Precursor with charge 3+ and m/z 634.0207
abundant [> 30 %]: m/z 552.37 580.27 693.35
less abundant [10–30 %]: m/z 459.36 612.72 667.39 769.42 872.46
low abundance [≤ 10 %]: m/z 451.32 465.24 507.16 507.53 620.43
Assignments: 451.32: y1+, 552.37: y2+, 667.39: y3+, 465.24: b1+, 580.27: b2+, 693.35: b3+
Sequences that fit: {"[TMTpro]-C[Carbamidomethyl]DLPSRTVDTK[TMTpro]": "99%"}
Chemical formula: C68[13C]14H140N18[15N]4O26S
Precursor error: +1.1 ppm
Share of listed intensity explained: 72%
Species: Homo sapiens
Order not shown by the fragments: P4-V8

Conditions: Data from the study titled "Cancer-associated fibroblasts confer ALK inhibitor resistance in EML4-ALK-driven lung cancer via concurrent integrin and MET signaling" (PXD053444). Sample source (organism): Homo sapiens. The sample: run type: fraction series; extract: whole proteome (no phospho-enrichment); tmt channels: vehicle (DMSO) or ALK inhibitor (AL1), monoculture or coculture with fibroblasts, 4 replicates each; fraction: 12. Proteolysis was carried out with trypsin. Instrument for these spectra: Q Exactive.